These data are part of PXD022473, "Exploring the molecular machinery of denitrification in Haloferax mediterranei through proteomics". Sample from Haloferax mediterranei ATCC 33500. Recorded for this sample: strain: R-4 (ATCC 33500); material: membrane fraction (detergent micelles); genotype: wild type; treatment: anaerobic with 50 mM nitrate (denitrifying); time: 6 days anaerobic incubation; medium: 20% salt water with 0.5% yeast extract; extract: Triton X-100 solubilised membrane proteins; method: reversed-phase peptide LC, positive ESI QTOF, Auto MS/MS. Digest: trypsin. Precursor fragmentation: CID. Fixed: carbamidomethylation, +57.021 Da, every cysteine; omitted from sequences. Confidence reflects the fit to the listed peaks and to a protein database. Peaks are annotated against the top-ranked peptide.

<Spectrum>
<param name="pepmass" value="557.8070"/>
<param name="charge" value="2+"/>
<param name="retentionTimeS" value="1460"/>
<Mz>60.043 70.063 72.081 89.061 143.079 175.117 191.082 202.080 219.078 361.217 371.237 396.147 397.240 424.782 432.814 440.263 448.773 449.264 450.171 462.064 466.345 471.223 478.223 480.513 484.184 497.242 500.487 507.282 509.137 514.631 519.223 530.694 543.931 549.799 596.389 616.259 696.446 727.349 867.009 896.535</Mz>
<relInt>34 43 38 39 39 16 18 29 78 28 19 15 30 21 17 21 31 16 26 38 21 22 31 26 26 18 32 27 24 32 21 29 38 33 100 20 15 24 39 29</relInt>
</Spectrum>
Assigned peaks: none
Proposed sequence: unidentified
Measured neutral mass: 1113.599 Da